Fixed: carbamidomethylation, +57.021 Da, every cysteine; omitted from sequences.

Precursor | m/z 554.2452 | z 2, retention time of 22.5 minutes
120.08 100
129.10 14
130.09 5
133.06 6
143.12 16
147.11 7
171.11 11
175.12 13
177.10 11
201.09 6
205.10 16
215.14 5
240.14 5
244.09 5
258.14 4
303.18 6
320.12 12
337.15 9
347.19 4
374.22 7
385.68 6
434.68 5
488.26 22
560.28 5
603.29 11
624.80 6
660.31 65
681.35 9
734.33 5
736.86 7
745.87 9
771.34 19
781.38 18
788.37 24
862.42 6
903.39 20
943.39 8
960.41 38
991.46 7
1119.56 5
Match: FGDQGDNAQR
Match probability: 99%
Monoisotopic mass: 1106.4741 Da
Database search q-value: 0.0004
Precursor neutral mass: 1106.476 Da
Specificity: one end was not made by the enzyme
Marked peaks:
120.08,immonium F
660.31,y6
960.41,y9
788.37,y7
488.26,y4
903.39,y8
771.34,y7-NH3
205.10,b2
175.12,y1
320.12,b3
603.29,y5
177.10,a2
943.39,y9-NH3
374.22,y3
385.68,y7-H2O(2+)
303.18,y2
244.09,DQ internal

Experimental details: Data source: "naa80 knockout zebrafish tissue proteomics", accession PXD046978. The sample derives from Danio rerio. The sample: material: gut; genotype: wild type. Peptides were produced with trypsin as the protease. Recorded with HCD fragmentation (instrument: Orbitrap Exploris 480).